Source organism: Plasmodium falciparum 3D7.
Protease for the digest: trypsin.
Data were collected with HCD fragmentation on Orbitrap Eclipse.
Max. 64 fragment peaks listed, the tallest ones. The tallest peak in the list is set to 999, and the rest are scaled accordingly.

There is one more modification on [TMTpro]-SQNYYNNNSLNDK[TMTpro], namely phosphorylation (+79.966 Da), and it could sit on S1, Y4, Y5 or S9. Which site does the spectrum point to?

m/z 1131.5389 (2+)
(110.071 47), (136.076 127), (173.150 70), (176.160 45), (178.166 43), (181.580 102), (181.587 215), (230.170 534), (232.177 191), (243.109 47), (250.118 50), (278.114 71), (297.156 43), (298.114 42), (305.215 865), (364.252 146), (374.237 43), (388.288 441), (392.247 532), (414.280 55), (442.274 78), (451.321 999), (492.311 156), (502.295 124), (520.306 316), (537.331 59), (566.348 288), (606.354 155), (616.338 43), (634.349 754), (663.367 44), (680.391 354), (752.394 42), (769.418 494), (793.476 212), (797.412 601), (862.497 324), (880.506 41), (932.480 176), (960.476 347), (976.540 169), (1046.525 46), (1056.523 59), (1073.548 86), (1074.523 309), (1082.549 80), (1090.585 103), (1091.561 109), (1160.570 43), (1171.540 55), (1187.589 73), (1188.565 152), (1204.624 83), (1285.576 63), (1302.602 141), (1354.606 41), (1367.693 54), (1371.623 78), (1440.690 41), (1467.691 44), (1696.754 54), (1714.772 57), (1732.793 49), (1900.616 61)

The peptide is [TMTpro]-SQNYYNNNS[Phospho]LNDK[TMTpro], with the modification on S9. It is S9, and not Y5, that fits b5 at 960.476, b6 at 1074.523 and b7 at 1188.565. The site that agrees with b4 at 797.412, b5 at 960.476 and b6 at 1074.523 is S9 and not Y4. Ion evidence (b1 at 392.247, b3 at 634.349 and b4 at 797.412) fits S9, not S1.

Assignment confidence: 0.99
Annotation:
  451.321 y1
  305.215 whole tag
  634.349 b3
  797.412 b4
  392.247 b1
  769.418 a4
  680.391 y3
  960.476 b5
  862.497 y5-H3PO4
  520.306 b2
  1074.523 b6
  566.348 y2
  793.476 y4
  932.480 a5
  976.540 y6-H3PO4
  492.311 a2
  606.354 a3
  1188.565 b7
  364.252 a1
  1302.602 b8
  136.076 immonium Y
  502.295 b2-H2O
  1090.585 y7-H3PO4
  1204.624 y8-H3PO4
  1082.549 prec-H3PO4 2+
  1371.623 b9-H3PO4
  278.114 internal NY
  1285.576 b8-NH3
  1171.540 b7-NH3
  1367.693 y9-H3PO4
  250.118 internal NY-CO
  243.109 internal QN
  1046.525 a6
  663.367 y3-NH3
  1160.570 a7
  616.338 b3-H2O